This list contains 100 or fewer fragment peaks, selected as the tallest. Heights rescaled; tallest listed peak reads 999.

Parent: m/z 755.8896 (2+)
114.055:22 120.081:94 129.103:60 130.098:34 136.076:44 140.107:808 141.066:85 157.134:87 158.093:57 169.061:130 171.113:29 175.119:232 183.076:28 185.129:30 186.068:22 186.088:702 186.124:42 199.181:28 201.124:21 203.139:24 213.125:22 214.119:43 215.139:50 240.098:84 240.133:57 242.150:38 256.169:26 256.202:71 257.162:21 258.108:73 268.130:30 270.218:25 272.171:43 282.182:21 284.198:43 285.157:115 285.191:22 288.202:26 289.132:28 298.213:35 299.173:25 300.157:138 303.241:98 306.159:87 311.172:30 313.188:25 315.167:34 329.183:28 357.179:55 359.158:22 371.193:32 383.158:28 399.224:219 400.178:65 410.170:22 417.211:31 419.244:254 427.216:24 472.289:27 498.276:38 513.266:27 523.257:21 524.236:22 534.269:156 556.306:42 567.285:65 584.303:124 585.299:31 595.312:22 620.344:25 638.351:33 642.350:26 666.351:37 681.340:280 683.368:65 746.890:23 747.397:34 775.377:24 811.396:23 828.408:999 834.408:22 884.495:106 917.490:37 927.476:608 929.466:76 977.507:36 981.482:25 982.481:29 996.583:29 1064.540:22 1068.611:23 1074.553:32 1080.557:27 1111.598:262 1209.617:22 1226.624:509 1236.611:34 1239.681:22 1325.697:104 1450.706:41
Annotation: 175.119 -> y1 +R, 306.159 -> y2 +M, 419.244 -> y3 +L, 534.269 -> y4 +D, 681.340 -> y5 +F, 828.408 -> y6 +F, 927.476 -> y7 +V, 1111.598 -> y8 +K[+56.0262], 556.306 -> y8^2+, 1226.624 -> y9 +D, 1325.697 -> y10 +V, 186.088 -> b2 +AN, 285.157 -> b3 +V, 400.178 -> b4 +D, 584.303 -> b5 +K[+56.0262], 683.368 -> b6 +V, 977.507 -> b8 +FF, 289.132 -> y2-NH3, 169.061 -> b2-NH3, 268.130 -> b3-NH3, 383.158 -> b4-NH3, 567.285 -> b5-NH3, 666.351 -> b6-NH3, 158.093 -> a2, 257.162 -> a3, 746.890 -> precursor-H2O^2+, 186.124 -> internal NV-CO, 214.119 -> internal NV, 256.202 -> internal K[+56.0262]V-CO, 284.198 -> internal K[+56.0262]V, 300.157 -> internal DK[+56.0262], 399.224 -> internal VDK[+56.0262], 410.170 -> internal FFD, 513.266 -> internal NVDK[+56.0262], 523.257 -> internal FFDL, 120.081 -> imm(F), 747.397 -> precursor-H2O^2+ isotope
First choice: ANVDK[+56.0262]VFFDLMR
Confidence: good
Mods: propionylation on K5 | Formula: C69H107N17O19S | Matched intensity: 65% | Bonds covered: 10 of 11 | Precursor neutral mass: 1509.765 Da | Residues the ladder does not order: A1-N2

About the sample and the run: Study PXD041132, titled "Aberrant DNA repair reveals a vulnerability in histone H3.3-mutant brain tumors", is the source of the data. The sample material stems from Homo sapiens. Sample conditions: strain: U2OS; material: cells (histone gel bands from total extract). Digestion enzyme: trypsin. Which instrument and fragmentation? Q Exactive HF and HCD.